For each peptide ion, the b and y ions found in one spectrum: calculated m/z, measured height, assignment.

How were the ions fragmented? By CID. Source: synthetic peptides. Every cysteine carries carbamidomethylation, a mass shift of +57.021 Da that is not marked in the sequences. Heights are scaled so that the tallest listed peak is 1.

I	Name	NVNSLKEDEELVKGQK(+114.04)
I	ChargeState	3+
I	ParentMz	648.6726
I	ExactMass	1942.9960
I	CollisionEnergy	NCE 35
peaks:
214.1186: 0.18 b2+
261.1557: 0.37 y1+
328.1616: 0.05 b3+
337.2032: 0.05 y5++
389.2143: 0.05 y2+
393.7452: 0.16 y6++
415.1936: 0.05 b4+
446.2358: 0.42 y3+
450.7247: 0.03 b8++
458.2665: 0.05 y7++
515.2460: 0.08 b9++
522.7878: 0.08 y8++
528.2776: 0.08 b5+
574.3307: 0.76 y4+
580.3013: 0.50 y9++
636.3093: 0.53 b11++
656.3726: 0.16 b6+
673.3992: 0.87 y5+
685.8436: 0.21 b12++
708.8701: 0.13 y11++
749.8910: 0.05 b13++
765.4121: 0.16 y12++
778.4017: 0.11 b14++
785.4152: 0.05 b7+
786.4832: 0.34 y6+
808.9282: 0.45 y13++
842.4310: 0.50 b15++
865.9496: 1.00 y14++
900.4421: 0.11 b8+
915.5258: 0.39 y7+
1029.4847: 0.13 b9+
1044.5684: 0.05 y8+
1158.5273: 0.39 b10+
1159.5953: 0.18 y9+
1271.6113: 0.11 b11+
1370.6798: 0.13 b12+

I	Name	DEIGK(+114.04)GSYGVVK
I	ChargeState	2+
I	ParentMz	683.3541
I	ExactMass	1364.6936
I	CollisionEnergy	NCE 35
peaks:
245.0768: 0.16 b2+
246.1812: 0.09 y2+
345.2496: 0.02 y3+
357.6745: 0.01 b6++
358.1609: 0.07 b3+
402.2711: 0.11 y4+
415.1823: 0.05 b4+
476.2665: 0.10 y8++
504.7773: 0.24 y9++
561.3193: 0.95 y10++
565.3344: 0.10 y5+
625.8406: 0.41 y11++
652.3665: 0.11 y6+
657.3203: 0.30 b5+
709.3879: 1.00 y7+
714.3417: 0.03 b6+
801.3737: 0.03 b7+
951.5258: 0.15 y8+
964.4371: 0.04 b8+
1008.5472: 0.68 y9+
1021.4585: 0.02 b9+
1120.5270: 0.12 b10+
1121.6313: 0.09 y10+
1219.5953: 0.13 b11+

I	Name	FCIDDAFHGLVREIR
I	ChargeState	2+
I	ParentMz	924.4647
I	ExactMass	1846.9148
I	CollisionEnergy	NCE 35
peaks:
288.2030: 0.13 y2+
308.1064: 0.01 b2+
417.2456: 0.03 y3+
490.2934: 0.03 y8++
536.2173: 0.01 b4+
563.8276: 0.02 y9++
573.3467: 0.01 y4+
599.3462: 1.00 y10++
638.2950: 0.02 b11++
651.2443: 0.01 b5+
656.8597: 0.75 y11++
672.4152: 0.03 y5+
714.3731: 0.03 y12++
722.2814: 0.02 b6+
770.9152: 0.05 y13++
780.8668: 0.02 b13++
785.4992: 0.01 y6+
837.4089: 0.05 b14++
842.5207: 0.09 y7+
850.9305: 0.03 y14++
869.3498: 0.04 b7+
979.5796: 0.04 y8+
1006.4088: 0.05 b8+
1063.4302: 0.01 b9+
1176.5143: 0.03 b10+
1197.6851: 0.02 y10+
1275.5826: 0.02 b11+
1431.6838: 0.02 b12+
1560.7263: 0.14 b13+
1673.8104: 0.05 b14+

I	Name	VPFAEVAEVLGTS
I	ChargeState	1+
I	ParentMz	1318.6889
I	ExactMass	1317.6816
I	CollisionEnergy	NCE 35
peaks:
544.2766: 0.11 b5+
643.3450: 0.07 b6+
714.3821: 0.09 b7+
843.4247: 0.67 b8+
942.4931: 1.00 b9+
1055.5771: 0.99 b10+
1112.5986: 0.43 b11+
1213.6464: 0.33 b12+

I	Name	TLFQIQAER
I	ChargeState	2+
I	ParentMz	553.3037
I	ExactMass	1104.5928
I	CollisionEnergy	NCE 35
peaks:
175.1190: 0.03 y1+
215.1390: 0.26 b2+
304.1616: 0.09 y2+
362.2074: 0.11 b3+
375.1987: 0.25 y3+
446.2378: 0.86 y7++
490.2660: 0.13 b4+
503.2572: 0.48 y4+
603.3501: 0.20 b5+
616.3413: 0.45 y5+
731.4086: 0.10 b6+
744.3999: 0.39 y6+
802.4457: 0.05 b7+
891.4683: 1.00 y7+
931.4883: 0.06 b8+

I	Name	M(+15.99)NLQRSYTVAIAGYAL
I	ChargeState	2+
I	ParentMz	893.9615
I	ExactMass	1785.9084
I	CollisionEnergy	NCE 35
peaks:
366.2024: 0.03 y3+
423.2238: 0.07 y4+
494.2609: 0.28 y5+
503.2282: 0.02 b4+
555.2740: 0.03 b9++
590.7926: 0.25 b10++
607.3450: 0.19 y6+
647.3347: 0.34 b11++
659.3293: 0.09 b5+
678.3821: 0.45 y7+
682.8532: 0.39 b12++
706.8802: 0.08 y13++
711.3639: 0.90 b13++
746.3614: 0.08 b6+
763.4223: 0.22 y14++
777.4505: 0.09 y8+
792.8956: 0.76 b14++
820.4437: 0.04 y15++
828.4141: 0.90 b15++
878.4982: 0.08 y9+
909.4247: 0.14 b7+
1010.4724: 0.13 b8+
1041.5615: 0.03 y10+
1109.5408: 1.00 b9+
1128.5935: 0.02 y11+
1180.5779: 0.35 b10+
1284.6947: 0.03 y12+
1293.6620: 0.94 b11+
1364.6991: 0.38 b12+
1412.7533: 0.01 y13+
1421.7206: 0.10 b13+

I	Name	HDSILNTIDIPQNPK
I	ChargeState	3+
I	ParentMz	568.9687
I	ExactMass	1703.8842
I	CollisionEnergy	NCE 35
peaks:
244.1656: 0.03 y2+
292.1635: 0.12 y5++
340.1252: 0.02 b3+
348.7056: 0.05 y6++
358.2085: 0.02 y3+
391.1956: 0.30 b7++
406.2191: 0.02 y7++
447.7376: 0.34 b8++
453.2092: 0.03 b4+
462.7611: 0.06 y8++
486.2671: 0.02 y4+
505.2511: 0.18 b9++
513.2849: 0.01 y9++
583.3198: 0.89 y5+
610.3195: 0.02 b11++
674.3488: 0.02 b12++
680.3362: 0.08 b6+
696.4039: 0.10 y6+
731.3702: 0.07 b13++
781.3839: 0.24 b7+
811.4308: 1.00 y7+
894.4680: 0.04 b8+
924.5149: 0.02 y8+
1009.4949: 0.23 b9+
1122.5790: 0.04 b10+

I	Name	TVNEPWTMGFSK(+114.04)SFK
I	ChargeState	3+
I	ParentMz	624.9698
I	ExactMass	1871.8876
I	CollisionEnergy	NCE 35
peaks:
201.1234: 0.08 b2+
315.1663: 0.01 b3+
381.2133: 0.02 y3+
444.2089: 0.03 b4+
457.7402: 0.02 y7++
523.2604: 0.03 y8++
541.2617: 0.01 b5+
573.7842: 0.02 y9++
710.3832: 0.03 y5+
715.3503: 0.23 y11++
779.8716: 0.05 y12++
828.3887: 0.11 b7+
836.8931: 1.00 y13++
857.4516: 0.02 y6+
886.4272: 0.02 y14++
914.4730: 0.04 y7+
1045.5135: 0.01 y8+
1146.5612: 0.01 y9+

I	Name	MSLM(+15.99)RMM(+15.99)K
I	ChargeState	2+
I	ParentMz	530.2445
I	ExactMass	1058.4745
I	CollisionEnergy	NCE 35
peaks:
219.0798: 0.17 b2+
294.1482: 0.10 y2+
332.1638: 0.14 b3+
364.6662: 0.07 y5++
383.6741: 0.10 b6++
421.2083: 0.93 y6++
425.1887: 0.31 y3+
457.1918: 0.31 b7++
464.7243: 1.00 y7++
479.1992: 0.17 b4+
581.2898: 0.28 y4+
635.3004: 0.10 b5+
728.3252: 0.41 y5+
766.3408: 0.34 b6+
841.4092: 0.28 y6+
913.3762: 0.66 b7+
928.4413: 0.28 y7+

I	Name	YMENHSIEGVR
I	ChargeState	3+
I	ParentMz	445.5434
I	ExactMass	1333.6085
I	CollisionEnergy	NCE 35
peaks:
175.1190: 0.03 y1+
230.6293: 0.02 y4++
274.1874: 0.01 y2+
287.1714: 0.02 y5++
295.1111: 0.17 b2+
331.2088: 0.09 y3+
338.1314: 0.07 b5++
381.6474: 0.07 b6++
399.2169: 0.08 y7++
424.1537: 0.24 b3+
438.1895: 0.04 b7++
456.2383: 0.09 y8++
460.2514: 0.19 y4+
502.7108: 0.12 b8++
520.7596: 1.00 y9++
531.2215: 0.04 b9++
538.1966: 0.05 b4+
573.3355: 0.10 y5+
580.7557: 0.03 b10++
586.2798: 0.71 y10++
660.3675: 0.06 y6+
675.2555: 0.03 b5+
762.2875: 0.01 b6+
875.3716: 0.01 b7+

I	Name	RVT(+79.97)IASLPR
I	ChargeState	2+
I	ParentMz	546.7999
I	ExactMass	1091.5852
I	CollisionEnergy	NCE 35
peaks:
175.1190: 0.06 y1+
256.1768: 0.13 b2+
272.1717: 0.23 y2+
275.6411: 0.01 b4++
311.1596: 0.01 b5++
385.2558: 0.12 y3+
411.2177: 0.02 b7++
419.2151: 0.03 y7++
437.1908: 0.07 b3+
468.7493: 0.05 y8++
472.2878: 0.21 y4+
543.3250: 0.01 y5+
550.2749: 0.01 b4+
621.3120: 0.15 b5+
656.4090: 1.00 y6+
708.3440: 0.03 b6+
821.4281: 0.08 b7+
837.4230: 0.04 y7+
918.4808: 0.03 b8+
936.4914: 0.03 y8+

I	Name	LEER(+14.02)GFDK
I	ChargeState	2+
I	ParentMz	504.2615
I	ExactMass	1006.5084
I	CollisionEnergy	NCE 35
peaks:
147.1128: 0.06 y1+
243.1339: 0.14 b2+
262.1397: 0.07 y2+
318.6768: 0.04 y5++
372.1765: 0.04 b3+
373.6952: 0.17 b6++
383.1981: 1.00 y6++
409.2082: 0.01 y3+
431.2087: 0.04 b7++
447.7194: 0.15 y7++
466.2296: 0.08 y4+
542.2933: 0.05 b4+
599.3148: 0.03 b5+
636.3464: 0.16 y5+
746.3832: 0.21 b6+
765.3890: 0.21 y6+
861.4101: 0.92 b7+
894.4316: 0.04 y7+

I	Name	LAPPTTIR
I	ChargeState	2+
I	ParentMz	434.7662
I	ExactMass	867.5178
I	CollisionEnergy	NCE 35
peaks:
185.1284: 0.03 b2+
342.7056: 1.00 y6++
378.2242: 0.01 y7++
587.3511: 0.01 y5+
684.4039: 0.09 y6+